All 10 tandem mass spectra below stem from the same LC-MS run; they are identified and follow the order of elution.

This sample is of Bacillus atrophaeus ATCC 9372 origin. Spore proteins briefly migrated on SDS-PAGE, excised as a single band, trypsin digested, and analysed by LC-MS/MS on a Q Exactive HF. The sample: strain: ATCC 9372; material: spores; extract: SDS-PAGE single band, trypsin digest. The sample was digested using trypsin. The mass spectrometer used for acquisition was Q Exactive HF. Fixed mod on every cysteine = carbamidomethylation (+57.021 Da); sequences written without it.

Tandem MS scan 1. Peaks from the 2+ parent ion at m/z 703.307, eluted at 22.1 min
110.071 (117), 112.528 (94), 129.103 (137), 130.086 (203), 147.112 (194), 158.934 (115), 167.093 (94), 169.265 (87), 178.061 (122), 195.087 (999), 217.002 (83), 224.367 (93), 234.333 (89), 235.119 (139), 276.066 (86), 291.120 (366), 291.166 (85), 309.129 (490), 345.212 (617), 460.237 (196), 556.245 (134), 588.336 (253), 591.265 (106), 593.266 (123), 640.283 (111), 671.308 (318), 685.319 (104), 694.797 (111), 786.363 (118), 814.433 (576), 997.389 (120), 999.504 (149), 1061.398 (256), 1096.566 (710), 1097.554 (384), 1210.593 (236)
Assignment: YGPHTM(+15.99)AGDDPTK
Posterior probability: 90%
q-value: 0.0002
Protein: Pyruvate dehydrogenase E1 component subunit alpha (BATR1942_05060, A0ABN3Z841)
Protein positions: 271-283
Measured neutral mass: 1404.599 Da
Interpreted peaks: 345.21 = y3; 671.31 = precursor-CH4SO++; 1061.40 = b10; 130.09 = y1-NH3; 460.24 = y4; 147.11 = y1; 129.10 = y1-H2O; 556.25 = b5; 593.27 = y11++; 786.36 = y8-CH4SO; 110.07 = Imm-H; 694.80 = precursor-NH3++; 685.32 = y7-H2O
Apparently also in the isolation window: GHNPGQPEPLSGSK, 2+, precursor 702.85. Ions: 195.09 = b2; 291.17 = y3; 309.13 = b3; 588.34 = y6; 591.27 = b6; 814.43 = y8; 999.50 = y10; 1096.57 = y11

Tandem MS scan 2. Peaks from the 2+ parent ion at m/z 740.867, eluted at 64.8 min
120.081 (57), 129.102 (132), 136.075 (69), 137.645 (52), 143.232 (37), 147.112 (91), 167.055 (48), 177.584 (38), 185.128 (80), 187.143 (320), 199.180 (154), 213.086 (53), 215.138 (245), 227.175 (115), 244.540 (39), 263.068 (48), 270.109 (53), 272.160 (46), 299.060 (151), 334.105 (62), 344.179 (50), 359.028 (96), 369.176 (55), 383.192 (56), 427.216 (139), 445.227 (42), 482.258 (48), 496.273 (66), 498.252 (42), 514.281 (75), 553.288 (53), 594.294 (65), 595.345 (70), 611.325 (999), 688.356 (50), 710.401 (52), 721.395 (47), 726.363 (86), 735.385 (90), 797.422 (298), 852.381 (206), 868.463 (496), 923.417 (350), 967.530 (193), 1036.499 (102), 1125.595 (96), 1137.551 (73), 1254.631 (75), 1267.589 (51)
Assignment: TLETIAGENNGSFK
Posterior probability: 90%
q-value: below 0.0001
Protein: S-adenosylmethionine:tRNA ribosyltransferase-isomerase (queA, A0ABM5LZB6)
Protein positions: 259-272
Measured neutral mass: 1479.719 Da
Interpreted peaks: 923.42 = y9; 187.14 = a2; 215.14 = b2; 852.38 = y8; 427.22 = b4-H2O; 129.10 = y1-H2O; 1036.50 = y10; 147.11 = y1; 1137.55 = y11; 120.08 = Imm-F; 344.18 = b3; 445.23 = b4
Apparently also in the isolation window: ILEGTVASVPPQGGR, 2+, precursor 740.91. Ions: 227.18 = b2; 514.28 = b5; 611.33 = y6; 797.42 = y8; 868.46 = y9; 967.53 = y10; 1125.60 = y12; 1254.63 = y13

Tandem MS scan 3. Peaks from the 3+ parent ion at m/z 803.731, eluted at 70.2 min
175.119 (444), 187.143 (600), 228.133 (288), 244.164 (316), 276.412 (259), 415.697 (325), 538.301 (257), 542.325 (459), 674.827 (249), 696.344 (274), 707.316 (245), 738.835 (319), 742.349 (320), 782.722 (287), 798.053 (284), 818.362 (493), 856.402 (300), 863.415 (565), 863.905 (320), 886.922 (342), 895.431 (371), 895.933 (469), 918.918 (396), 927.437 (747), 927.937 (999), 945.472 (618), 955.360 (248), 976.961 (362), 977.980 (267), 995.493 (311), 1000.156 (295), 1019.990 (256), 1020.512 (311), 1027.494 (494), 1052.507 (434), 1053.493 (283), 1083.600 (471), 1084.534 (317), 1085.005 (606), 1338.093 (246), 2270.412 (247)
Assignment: AGINTVQELANKTEEDM(+15.99)M(+15.99)KVR
Posterior probability: 90%
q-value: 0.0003
Protein: DNA-directed RNA polymerase subunit alpha (rpoA, A0ABM5M3N7)
Protein positions: 269-289
Measured neutral mass: 2408.171 Da
Interpreted peaks: 927.94 = y15++ isotope; 927.44 = y15++; 863.42 = y14++; 1027.49 = y17++; 175.12 = y1; 918.92 = y15-NH3++; 976.96 = y16++; 742.35 = y12++; 1084.53 = y18++; 995.49 = y17-CH4SO++; 798.05 = precursor-NH3+++; 696.34 = y5; 538.30 = b6-H2O

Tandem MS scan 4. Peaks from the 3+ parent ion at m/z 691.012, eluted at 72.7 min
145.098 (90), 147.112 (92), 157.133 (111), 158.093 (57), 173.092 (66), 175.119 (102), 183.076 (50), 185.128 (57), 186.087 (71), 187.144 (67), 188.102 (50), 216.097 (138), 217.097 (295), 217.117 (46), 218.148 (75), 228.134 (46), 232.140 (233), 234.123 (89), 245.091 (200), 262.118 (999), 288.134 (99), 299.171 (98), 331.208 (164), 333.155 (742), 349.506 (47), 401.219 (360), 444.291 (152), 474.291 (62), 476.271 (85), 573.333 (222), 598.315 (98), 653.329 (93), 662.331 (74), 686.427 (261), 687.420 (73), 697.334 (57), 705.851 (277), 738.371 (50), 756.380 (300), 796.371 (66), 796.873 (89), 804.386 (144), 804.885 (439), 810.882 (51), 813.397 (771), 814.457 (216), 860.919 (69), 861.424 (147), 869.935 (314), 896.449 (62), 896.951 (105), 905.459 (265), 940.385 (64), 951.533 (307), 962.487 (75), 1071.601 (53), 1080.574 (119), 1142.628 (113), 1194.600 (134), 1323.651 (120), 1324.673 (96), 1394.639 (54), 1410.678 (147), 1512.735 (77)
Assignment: FNAINTSENEHQIEIVGR
Posterior probability: 99%
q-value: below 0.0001
Protein: Ketol-acid reductoisomerase (NADP(+)) (ilvC, A0ABM5LZR6)
Protein positions: 301-318
Measured neutral mass: 2070.014 Da
Interpreted peaks: 262.12 = b2; 813.40 = y14++; 333.16 = b3; 804.89 = y14-NH3++; 869.94 = y15++; 951.53 = y8; 756.38 = y13++; 705.85 = y12++; 905.46 = y16++; 686.43 = y6; 232.14 = y2; 573.33 = y5; 245.09 = b2-NH3; 331.21 = y3; 444.29 = y4; 1410.68 = y12; 861.42 = y15-NH3++; 804.39 = y14-H2O++; 216.10 = int(NT); 1194.60 = y10; 1323.65 = y11; 1080.57 = y9; 157.13 = int(AI-CO); 896.95 = y16-NH3++; 175.12 = y1; 299.17 = int(NAI); 653.33 = y11-H2O++; 234.12 = a2; 476.27 = y8++; 962.49 = y17++; 662.33 = y11++; 186.09 = int(NA); 860.92 = y15-H2O++; 896.45 = y16-H2O++; 185.13 = int(AI); 158.09 = y1-NH3; 697.33 = y12-NH3++; 188.10 = int(NT-CO); 228.13 = int(IN)

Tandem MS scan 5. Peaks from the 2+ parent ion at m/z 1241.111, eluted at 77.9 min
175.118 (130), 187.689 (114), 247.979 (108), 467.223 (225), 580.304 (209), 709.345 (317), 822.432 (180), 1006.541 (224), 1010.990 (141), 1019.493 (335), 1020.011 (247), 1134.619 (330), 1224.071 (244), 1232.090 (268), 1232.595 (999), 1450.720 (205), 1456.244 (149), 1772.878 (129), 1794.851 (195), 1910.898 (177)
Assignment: NTLDKDNTENSDKALLEIYER
Posterior probability: 90%
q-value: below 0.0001
Protein: DNA-directed RNA polymerase subunit beta (rpoB, A0ABM5M3Q1)
Protein positions: 219-239
Measured neutral mass: 2480.207 Da
Interpreted peaks: 1232.60 = precursor-NH3++; 1019.49 = y17++; 709.35 = y5; 1232.09 = precursor-H2O++; 467.22 = y3; 1006.54 = y8; 580.30 = y4; 1450.72 = y12; 1794.85 = y15; 822.43 = y6; 1010.99 = y17-NH3++; 175.12 = y1; 1772.88 = b16

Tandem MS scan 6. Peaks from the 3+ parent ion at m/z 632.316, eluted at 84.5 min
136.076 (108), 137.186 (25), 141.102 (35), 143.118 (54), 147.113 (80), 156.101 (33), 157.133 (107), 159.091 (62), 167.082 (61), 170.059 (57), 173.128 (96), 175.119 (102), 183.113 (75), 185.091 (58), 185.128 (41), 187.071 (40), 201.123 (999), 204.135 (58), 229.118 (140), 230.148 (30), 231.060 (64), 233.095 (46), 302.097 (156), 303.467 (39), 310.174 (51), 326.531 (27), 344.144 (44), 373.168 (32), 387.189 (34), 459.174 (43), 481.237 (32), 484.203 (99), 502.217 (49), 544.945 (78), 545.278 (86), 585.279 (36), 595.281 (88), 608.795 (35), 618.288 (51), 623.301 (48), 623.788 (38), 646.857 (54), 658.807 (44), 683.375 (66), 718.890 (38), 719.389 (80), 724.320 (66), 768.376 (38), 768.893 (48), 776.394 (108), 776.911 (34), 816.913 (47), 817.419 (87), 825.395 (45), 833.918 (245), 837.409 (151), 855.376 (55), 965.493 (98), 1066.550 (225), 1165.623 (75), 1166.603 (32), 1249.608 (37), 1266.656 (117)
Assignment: DLDDAVTVTKLENGNYK
Posterior probability: 99%
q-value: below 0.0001
Protein: Ribonuclease R (rnr, A0ABM5M0Y5)
Protein positions: 266-282
Measured neutral mass: 1893.926 Da
Interpreted peaks: 201.12 = a2; 833.92 = y15++; 1066.55 = y9; 302.10 = int(DDA); 837.41 = y7; 229.12 = b2; 1266.66 = y11; 776.39 = y14++; 136.08 = Imm-Y; 965.49 = y8; 595.28 = y5; 147.11 = y1; 1165.62 = y10; 683.38 = y12++; 724.32 = y6; 231.06 = int(DD); 310.17 = y2; 825.40 = y15-NH3++; 344.14 = b3; 459.17 = b4; 187.07 = int(DA); 718.89 = y13++; 387.19 = int(DAVT); 481.24 = y4; 230.15 = int(TK)

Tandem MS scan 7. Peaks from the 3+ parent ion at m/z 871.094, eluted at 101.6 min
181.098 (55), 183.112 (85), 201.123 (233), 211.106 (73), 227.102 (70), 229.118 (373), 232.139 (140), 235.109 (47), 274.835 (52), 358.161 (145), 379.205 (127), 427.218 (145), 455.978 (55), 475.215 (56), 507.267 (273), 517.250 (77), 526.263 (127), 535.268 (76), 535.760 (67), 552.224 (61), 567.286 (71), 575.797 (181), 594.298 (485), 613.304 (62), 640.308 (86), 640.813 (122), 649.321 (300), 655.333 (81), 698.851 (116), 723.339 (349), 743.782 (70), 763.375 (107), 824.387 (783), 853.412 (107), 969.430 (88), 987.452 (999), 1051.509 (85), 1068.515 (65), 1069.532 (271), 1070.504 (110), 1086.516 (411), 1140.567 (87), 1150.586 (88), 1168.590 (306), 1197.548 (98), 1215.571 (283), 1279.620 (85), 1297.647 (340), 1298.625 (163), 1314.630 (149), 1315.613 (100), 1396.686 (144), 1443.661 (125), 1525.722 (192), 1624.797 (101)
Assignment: EVLDSRGNPTVEVEVYTESGAFGR
Posterior probability: 99%
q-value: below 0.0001
Protein: Enolase (eno, A0ABN3ZFQ3)
Protein positions: 11-34
Measured neutral mass: 2610.260 Da
Interpreted peaks: 987.45 = y9; 824.39 = y8; 594.30 = y6; 1086.52 = y10; 229.12 = b2; 723.34 = y7; 1297.65 = b12; 1168.59 = b11; 649.32 = b12++; 1215.57 = y11; 507.27 = y5; 1069.53 = b10; 201.12 = a2; 1525.72 = b14; 575.80 = b11-H2O++; 1314.63 = y12; 427.22 = b8-H2O++; 358.16 = int(EVE); 1396.69 = b13; 232.14 = y2; 379.21 = y3; 526.26 = b10-H2O++; 1443.66 = y13; 640.81 = b12-NH3++; 698.85 = b13++; 763.38 = b14++; 853.41 = b8-H2O; 1624.80 = b15; 1197.55 = y11-H2O; 969.43 = y9-H2O; 1150.59 = b11-H2O; 640.31 = b12-H2O++; 1051.51 = b10-H2O; 1279.62 = b12-H2O; 535.27 = b10++; 211.11 = b2-H2O; 1068.52 = y10-H2O

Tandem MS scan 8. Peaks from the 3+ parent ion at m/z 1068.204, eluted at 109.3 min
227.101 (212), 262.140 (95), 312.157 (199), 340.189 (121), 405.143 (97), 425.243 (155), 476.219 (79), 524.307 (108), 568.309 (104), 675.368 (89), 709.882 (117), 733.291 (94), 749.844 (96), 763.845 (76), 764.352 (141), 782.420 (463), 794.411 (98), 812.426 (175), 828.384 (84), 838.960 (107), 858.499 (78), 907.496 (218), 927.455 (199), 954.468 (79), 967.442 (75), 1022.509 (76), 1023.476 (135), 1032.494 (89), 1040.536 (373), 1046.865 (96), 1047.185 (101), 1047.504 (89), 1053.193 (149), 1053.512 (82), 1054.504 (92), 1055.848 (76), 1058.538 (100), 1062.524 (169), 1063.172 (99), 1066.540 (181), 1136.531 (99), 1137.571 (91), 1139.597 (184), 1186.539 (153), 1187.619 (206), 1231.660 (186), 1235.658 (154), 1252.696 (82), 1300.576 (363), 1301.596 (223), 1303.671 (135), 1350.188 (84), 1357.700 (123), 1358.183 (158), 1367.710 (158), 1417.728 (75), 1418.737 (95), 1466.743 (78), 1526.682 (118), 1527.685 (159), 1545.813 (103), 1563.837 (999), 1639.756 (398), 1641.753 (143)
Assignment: AMDSVGGDPDKINPEIPVDLVIDHSVQVDK
Posterior probability: 99%
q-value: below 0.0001
Protein: Aconitate hydratase (BATR1942_07030, A0ABM5LX00)
Protein positions: 112-141
Measured neutral mass: 3201.590 Da
Interpreted peaks: 1563.84 = y14; 782.42 = y14++; 1639.76 = b16; 1040.54 = y9; 1300.58 = b13; 227.10 = int(PE); 927.46 = y8; 312.16 = int(PVD); 1139.60 = y10; 812.43 = y7; 1062.52 = precursor-NH3+++; 1527.69 = b15 isotope; 1367.71 = y12; 1235.66 = y22++; 1186.54 = b12; 1023.48 = b20-H2O++; 340.19 = int(PEI); 1526.68 = b15; 524.31 = int(PVDLV); 838.96 = y15++; 568.31 = int(PDKIN); 1545.81 = y14-H2O; 794.41 = y7-H2O; 405.14 = b4; 262.14 = y2; 733.29 = b8; 1032.49 = b20++; 675.37 = y6; 1350.19 = y25++; 1252.70 = y11; 763.85 = b15++; 1022.51 = y9-H2O; 967.44 = b19-NH3++

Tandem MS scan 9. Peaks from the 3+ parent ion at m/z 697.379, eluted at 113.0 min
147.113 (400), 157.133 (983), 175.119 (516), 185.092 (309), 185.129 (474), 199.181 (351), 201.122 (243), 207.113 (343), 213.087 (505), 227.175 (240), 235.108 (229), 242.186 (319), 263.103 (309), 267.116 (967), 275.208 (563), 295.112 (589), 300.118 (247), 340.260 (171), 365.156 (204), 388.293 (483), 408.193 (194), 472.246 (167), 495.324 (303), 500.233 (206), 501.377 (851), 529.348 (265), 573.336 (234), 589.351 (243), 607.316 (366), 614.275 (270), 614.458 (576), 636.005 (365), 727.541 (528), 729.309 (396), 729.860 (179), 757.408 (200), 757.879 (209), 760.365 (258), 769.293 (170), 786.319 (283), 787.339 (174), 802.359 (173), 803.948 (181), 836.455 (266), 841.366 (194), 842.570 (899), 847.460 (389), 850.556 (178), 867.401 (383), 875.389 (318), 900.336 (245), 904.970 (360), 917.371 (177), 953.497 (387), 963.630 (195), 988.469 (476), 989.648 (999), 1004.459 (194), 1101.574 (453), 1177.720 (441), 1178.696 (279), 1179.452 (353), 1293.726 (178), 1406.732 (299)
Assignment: LAPDSSLNDGMFDLIILKK
Posterior probability: 99%
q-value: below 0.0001
Protein: Lipid kinase (BATR1942_00895, A0ABM5LTP7)
Protein positions: 208-226
Measured neutral mass: 2089.115 Da
Interpreted peaks: 989.65 = y8; 157.13 = a2; 842.57 = y7; 501.38 = y4; 614.46 = y5; 275.21 = y2; 727.54 = y6; 388.29 = y3; 185.13 = b2; 1177.72 = y10; 147.11 = y1; 847.46 = y15++; 953.50 = y17++; 636.01 = y17+++; 904.97 = y16++; 495.32 = y8++; 614.28 = int(PDSSLN); 300.12 = int(PDS); 589.35 = y10++; 500.23 = int(PDSSL); 803.95 = y14++; 340.26 = int(LII)

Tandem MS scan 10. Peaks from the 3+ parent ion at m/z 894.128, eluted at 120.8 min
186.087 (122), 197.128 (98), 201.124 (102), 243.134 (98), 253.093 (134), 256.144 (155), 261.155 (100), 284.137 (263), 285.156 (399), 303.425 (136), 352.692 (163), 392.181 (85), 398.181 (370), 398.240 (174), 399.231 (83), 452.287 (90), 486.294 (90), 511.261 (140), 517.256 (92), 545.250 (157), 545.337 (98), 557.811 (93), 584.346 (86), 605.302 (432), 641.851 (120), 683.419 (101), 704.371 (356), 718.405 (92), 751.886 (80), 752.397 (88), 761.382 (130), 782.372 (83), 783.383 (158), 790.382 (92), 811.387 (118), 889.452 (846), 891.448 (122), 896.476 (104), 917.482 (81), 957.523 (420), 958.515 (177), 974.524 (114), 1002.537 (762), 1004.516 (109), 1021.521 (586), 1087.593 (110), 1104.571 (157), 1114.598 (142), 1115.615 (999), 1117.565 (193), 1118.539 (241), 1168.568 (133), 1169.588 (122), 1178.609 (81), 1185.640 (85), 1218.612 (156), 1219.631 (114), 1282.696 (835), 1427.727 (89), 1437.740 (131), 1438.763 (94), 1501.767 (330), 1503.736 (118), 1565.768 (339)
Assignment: HDPVGVVGQIIPWNFPLLM(+15.99)AM(+15.99)WK
Posterior probability: 90%
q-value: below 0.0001
Protein: Aldehyde dehydrogenase (BATR1942_08325, A0ABM5LXD2)
Protein positions: 155-177
Measured neutral mass: 2679.362 Da
Interpreted peaks: 1115.62 = b11; 889.45 = b9; 1002.54 = b10; 1021.52 = y8; 605.30 = b6; 957.52 = y8-CH4SO; 285.16 = int(VGQ); 398.18 = int(PWN); 704.37 = b7; 1565.77 = y12; 1501.77 = y12-CH4SO; 284.14 = int(PW); 398.24 = int(VGQI); 352.69 = b7++; 783.38 = y12++; 545.25 = int(PWNF); 256.14 = int(PW-CO); 511.26 = y8++; 253.09 = b2; 1168.57 = y9; 761.38 = b8; 186.09 = int(GQ); 811.39 = y6; 896.48 = y14++; 197.13 = int(PV); 452.29 = int(QIIP)